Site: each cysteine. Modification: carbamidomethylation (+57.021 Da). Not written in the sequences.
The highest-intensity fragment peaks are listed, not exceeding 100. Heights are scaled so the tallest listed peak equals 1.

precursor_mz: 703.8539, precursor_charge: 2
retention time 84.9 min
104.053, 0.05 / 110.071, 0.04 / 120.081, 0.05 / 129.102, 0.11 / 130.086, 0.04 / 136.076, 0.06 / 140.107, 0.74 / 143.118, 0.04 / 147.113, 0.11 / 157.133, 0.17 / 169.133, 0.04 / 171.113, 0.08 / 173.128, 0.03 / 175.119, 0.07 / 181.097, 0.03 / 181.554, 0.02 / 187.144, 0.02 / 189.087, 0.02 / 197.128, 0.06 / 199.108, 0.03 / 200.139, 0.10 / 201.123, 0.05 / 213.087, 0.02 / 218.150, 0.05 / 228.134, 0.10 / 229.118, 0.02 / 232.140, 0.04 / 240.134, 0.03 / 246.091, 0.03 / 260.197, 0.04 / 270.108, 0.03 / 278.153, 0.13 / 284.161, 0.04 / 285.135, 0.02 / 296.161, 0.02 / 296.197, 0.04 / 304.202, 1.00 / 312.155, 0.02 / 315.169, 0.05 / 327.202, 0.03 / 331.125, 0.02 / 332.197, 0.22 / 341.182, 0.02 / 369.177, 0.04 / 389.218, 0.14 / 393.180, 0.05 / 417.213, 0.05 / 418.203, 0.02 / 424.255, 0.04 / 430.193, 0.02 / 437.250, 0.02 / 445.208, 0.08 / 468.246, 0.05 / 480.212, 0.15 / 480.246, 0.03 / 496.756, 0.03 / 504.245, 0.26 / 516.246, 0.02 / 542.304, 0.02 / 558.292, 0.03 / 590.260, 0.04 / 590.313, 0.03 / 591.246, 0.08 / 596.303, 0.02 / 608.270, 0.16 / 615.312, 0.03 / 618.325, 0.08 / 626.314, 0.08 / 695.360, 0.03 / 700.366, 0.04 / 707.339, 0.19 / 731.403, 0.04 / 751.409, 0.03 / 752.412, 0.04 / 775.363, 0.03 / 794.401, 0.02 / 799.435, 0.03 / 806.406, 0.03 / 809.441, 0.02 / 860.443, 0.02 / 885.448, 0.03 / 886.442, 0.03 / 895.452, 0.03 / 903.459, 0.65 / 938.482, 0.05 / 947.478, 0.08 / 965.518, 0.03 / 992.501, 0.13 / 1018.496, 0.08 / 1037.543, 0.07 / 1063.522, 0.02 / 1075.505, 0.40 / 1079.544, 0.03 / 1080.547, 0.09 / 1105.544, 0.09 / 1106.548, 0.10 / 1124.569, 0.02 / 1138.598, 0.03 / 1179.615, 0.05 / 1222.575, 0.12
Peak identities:
mz,ion
147.113,y1+
278.153,y2+
393.180,y3+
480.212,y4+
608.270,y5+
707.339,y6+
806.406,y7+
903.459,y8+
1018.496,y9+
1075.505,y10+
1222.575,y11+
332.197,b2+
389.218,b3+
504.245,b4+
700.366,b6+
799.435,b7+
129.102,y1-H2O+
130.086,y1-NH3+
590.260,y5-H2O+
591.246,y5-NH3+
885.448,y8-H2O+
886.442,y8-NH3+
315.169,b2-NH3+
157.133,a1+
304.202,a2+
169.133,internal PV-CO
197.128,internal PV
200.139,internal VQ-CO
213.087,internal DP
228.134,internal VQ
270.108,internal GDP
296.197,internal PVV
312.155,internal DPV
327.202,internal VVQ
331.125,internal QSD
369.177,internal GDPV
424.255,internal PVVQ
430.193,internal VQSD
626.314,internal PVVQSD
104.053,immonium M
120.081,immonium F
Assignment: K(prop)FGDPVVQSDMK (confidence 0.90)
Mods: propionylation on K1
Formula: C62H99N15O20S
Intensity explained: 62%
Bonds covered: 11 of 11
Protein match: Heat shock 70 kDa protein 1A (HSPA1A, P0DMV8)
Residues: 77-88
Organism: Homo sapiens
Measured neutral mass: 1405.693 Da
Order not shown by the fragments: none

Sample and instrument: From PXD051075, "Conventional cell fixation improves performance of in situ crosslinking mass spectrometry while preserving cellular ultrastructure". Organisms in this study: Escherichia coli and Homo sapiens. Conditions of this sample: strain: A549; material: cells; treatment: no fixation; dose: 1 mM labeling reagent; time: 30 min labeling; medium: Ham's F-12K with 10% FBS. The sample was digested using trypsin. Run on Orbitrap Eclipse, fragmented with HCD.